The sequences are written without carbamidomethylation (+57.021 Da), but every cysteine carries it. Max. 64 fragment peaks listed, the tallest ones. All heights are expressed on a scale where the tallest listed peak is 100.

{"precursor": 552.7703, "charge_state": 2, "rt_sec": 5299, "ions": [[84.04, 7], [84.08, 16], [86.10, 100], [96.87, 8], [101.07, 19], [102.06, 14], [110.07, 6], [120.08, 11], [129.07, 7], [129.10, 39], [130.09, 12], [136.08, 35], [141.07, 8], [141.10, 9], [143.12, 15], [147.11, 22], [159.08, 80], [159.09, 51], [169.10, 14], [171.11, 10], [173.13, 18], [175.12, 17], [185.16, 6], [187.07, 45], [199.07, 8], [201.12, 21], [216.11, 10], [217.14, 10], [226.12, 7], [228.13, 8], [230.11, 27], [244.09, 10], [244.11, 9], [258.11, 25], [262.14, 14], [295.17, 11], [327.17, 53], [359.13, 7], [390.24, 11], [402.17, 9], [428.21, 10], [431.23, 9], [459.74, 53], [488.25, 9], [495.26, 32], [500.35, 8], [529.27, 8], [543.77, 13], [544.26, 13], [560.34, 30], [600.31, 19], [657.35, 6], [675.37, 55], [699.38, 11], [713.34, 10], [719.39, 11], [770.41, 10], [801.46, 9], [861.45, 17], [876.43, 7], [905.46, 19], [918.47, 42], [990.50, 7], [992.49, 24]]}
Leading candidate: DAGWDGLKDK (confidence 0.99)
Chemical formula: C48H73N13O17
Theoretical neutral mass: 1103.5247 Da
Explained intensity: 60%
Bond coverage: 8 of 9
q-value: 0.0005
Termini: one end was not made by the enzyme
Fragment annotation: 84.08 Imm-K-NH3 | 86.10 Imm-L/I | 101.07 int. AG-CO | 129.07 int. AG | 129.10 y1-H2O | 130.09 y1-NH3 | 143.12 int. GL-CO | 147.11 y1 | 159.08 a2 | 159.09 Imm-W | 171.11 int. GL | 187.07 b2 | 216.11 int. GW-CO | 244.09 b3 | 244.11 int. GW | 262.14 y2 | 359.13 int. GWD | 390.24 y3 | 431.23 y7++ | 459.74 y8++ | 495.26 y9++ | 543.77 precursor-H2O++ | 544.26 precursor-NH3++ | 560.34 y5 | 675.37 y6 | 861.45 y7 | 918.47 y8

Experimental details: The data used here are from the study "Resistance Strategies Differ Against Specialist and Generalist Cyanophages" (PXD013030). Sample conditions: organism: Synechococcus; treatment: cyanophage infection. Peptides were produced with trypsin as the protease. Measured on Q Exactive (HCD).